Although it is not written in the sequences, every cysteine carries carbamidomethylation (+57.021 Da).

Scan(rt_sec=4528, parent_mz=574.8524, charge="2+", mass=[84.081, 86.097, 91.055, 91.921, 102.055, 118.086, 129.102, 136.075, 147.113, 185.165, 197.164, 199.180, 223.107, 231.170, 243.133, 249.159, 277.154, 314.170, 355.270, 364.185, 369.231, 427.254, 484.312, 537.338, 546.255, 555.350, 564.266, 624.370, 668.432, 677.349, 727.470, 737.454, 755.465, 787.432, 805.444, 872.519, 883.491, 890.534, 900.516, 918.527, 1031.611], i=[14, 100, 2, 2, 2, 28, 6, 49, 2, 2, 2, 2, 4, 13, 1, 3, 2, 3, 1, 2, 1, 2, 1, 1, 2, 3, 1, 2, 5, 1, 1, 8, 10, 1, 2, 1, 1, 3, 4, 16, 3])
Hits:
- KLLEALSYLV (confidence 99%)
Mods: none
Molecular formula: C55H93N11O15
Calculated monoisotopic mass: 1147.6853 Da
Precursor error: +4.3 ppm
Matched intensity: 90%
Cleavages seen: 7 of 9
Protein's organism: Bos taurus
Order not shown by the fragments: K1-L3
Annotated peaks: 118.086 = y1; 231.170 = y2; 355.270 = b3; 484.312 = b4; 555.350 = b5; 668.432 = b6; 755.465 = b7; 918.527 = b8; 1031.611 = b9; 537.338 = b5-H2O; 737.454 = b7-H2O; 369.231 = b7-H2O^2; 900.516 = b8-H2O; 727.470 = a7; 890.534 = a8; 243.133 = LE internal; 249.159 = YL-CO internal; 277.154 = YL internal; 314.170 = LEA internal; 364.185 = LSY internal; 427.254 = LLEA internal; 84.081 = imm K-NH3; 86.097 = imm L/I; 102.055 = imm E; 136.075 = imm Y

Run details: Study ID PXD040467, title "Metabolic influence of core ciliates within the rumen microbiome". The analysed material came from Bos taurus. The sample: material: rumen fluid; extract: SDS lysate, in-gel tryptic digest. Peptides were generated by digestion with trypsin. Spectra were acquired on Q Exactive HF.